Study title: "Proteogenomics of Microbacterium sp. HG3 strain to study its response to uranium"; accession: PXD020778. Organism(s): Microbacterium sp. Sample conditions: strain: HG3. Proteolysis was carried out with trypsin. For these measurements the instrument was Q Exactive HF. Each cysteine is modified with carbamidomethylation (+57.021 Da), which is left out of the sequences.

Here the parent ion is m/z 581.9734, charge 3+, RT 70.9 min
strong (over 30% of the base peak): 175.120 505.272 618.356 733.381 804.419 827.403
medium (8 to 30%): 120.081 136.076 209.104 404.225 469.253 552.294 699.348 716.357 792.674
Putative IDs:
1) HAFLTEQLADLTQTR (prob. 99%)
Modifications: none; Elemental formula: C76H122N22O25; Mass error: +1.8 ppm; Explained intensity: 94%; Backbone bonds with an ion: 10 of 14; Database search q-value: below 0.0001; Protein match: Chromosome segregation protein SMC (smc, A0ACD4B1L5); Neutral mass: 1742.898 Da
Ion assignments:
175.120: y1
404.225: y3
505.272: y4
618.356: y5
733.381: y6
804.419: y7
209.104: b2
469.253: b4
699.348: b6
827.403: b7
716.357: y6-NH3
552.294: b5-H2O
120.081: Imm-F